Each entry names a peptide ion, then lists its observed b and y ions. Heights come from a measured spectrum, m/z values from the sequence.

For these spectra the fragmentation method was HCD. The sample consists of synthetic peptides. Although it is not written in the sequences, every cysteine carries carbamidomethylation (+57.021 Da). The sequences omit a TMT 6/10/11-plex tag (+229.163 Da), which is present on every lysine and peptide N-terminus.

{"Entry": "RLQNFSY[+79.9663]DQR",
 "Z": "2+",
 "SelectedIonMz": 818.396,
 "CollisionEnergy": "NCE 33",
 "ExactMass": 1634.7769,
 "x": [175.119,303.178,386.271,418.204,499.355,667.311,731.340,741.457,748.266,888.525,895.335,1009.378,1250.520,1333.614,1461.672],
 "y": [10.00,100.00,8.00,1.00,2.00,3.00,3.00,2.00,1.00,1.00,2.00,2.00,3.00,28.00,2.00],
 "ann": ["y1","y2","b1","y3","b2","b8++","b9++","b4","y5","b5","y6","y7","y9","b8","b9"]}

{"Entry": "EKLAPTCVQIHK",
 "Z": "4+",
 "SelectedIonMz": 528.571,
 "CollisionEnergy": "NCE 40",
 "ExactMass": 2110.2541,
 "x": [257.171,313.713,358.739,359.213,376.276,415.281,450.800,499.326,507.292,513.335,549.850,606.342,626.419,629.865,679.399,716.471,743.429,754.477,829.555,853.546,900.592,1013.576,1098.692,1258.723,1357.791],
 "y": [42.99,3.00,9.00,4.00,68.99,22.00,100.00,7.00,1.00,75.98,48.00,1.00,22.00,56.98,13.00,3.00,13.00,7.00,5.00,2.00,12.00,1.00,2.00,2.00,1.00],
 "ann": ["y2++","y3++","b2++","b1","y1","b3++","b4++","b5++","y6++","y2","b6++","y8++","y3","b7++","b8++","b2","b9++","y4","b3","y5","b4","y6","b6","b7","b8"]}

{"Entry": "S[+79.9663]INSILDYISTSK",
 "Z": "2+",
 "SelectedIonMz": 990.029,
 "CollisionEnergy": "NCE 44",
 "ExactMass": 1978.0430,
 "x": [376.276,397.169,463.308,564.355,624.296,651.387,764.472,927.535,937.496,1042.562,1052.523,1155.646,1268.730,1355.762],
 "y": [95.02,50.00,79.98,49.00,9.00,100.00,30.00,40.99,7.00,17.00,6.00,12.00,4.00,3.00],
 "ann": ["y1","b1","y2","y3","b3","y4","y5","y6","b6","y7","b7","y8","y9","y10"]}

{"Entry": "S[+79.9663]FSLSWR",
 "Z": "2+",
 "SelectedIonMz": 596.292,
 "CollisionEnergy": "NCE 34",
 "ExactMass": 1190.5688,
 "x": [175.119,361.198,397.169,448.230,561.314,648.346,744.353,795.415,831.385],
 "y": [100.00,20.00,25.00,24.00,17.00,18.99,7.00,29.00,5.00],
 "ann": ["y1","y2","b1","y3","y4","y5","b4","y6","b5"]}

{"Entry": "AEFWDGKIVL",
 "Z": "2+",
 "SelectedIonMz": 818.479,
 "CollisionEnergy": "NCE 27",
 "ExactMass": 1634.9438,
 "x": [231.170,301.207,430.250,577.318,646.856,703.398,752.932,758.534,763.398,873.561,878.425,1059.640,1206.708,1335.751],
 "y": [1.00,14.00,25.00,12.00,25.00,64.99,100.00,58.98,7.00,8.00,50.00,5.00,7.00,4.00],
 "ann": ["y2","b1","b2","b3","b7++","b8++","b9++","y5","b4","y6","b5","y7","y8","y9"]}

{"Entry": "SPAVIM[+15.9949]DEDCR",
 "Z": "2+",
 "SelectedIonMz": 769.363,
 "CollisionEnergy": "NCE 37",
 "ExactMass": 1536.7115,
 "x": [175.119,317.202,335.150,450.177,485.292,579.219,584.361,694.246,697.445,1203.576,1221.524],
 "y": [9.00,47.00,100.00,6.00,14.00,20.00,25.00,3.00,12.00,1.00,1.00],
 "ann": ["y1","b1","y2","y3","b3","y4","b4","y5","b5","b9","y10"]}

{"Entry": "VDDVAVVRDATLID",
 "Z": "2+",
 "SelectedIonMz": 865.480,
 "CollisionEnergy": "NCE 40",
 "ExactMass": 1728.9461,
 "x": [247.129,329.239,444.266,542.322,559.292,599.835,635.354,658.361,685.878,729.398,742.420,798.962,803.426,828.466,902.494,927.535,1001.563,1072.600,1171.668,1286.695,1401.722],
 "y": [9.00,29.00,52.98,10.00,100.00,26.00,8.00,33.01,24.00,83.01,30.00,8.00,5.00,77.00,5.00,22.00,6.00,14.00,41.99,23.00,9.00],
 "ann": ["y2","b1","b2","b8++","b3","b9++","b10++","b4","b11++","b5","b12++","b13++","y7","b6","y8","b7","y9","y10","y11","y12","y13"]}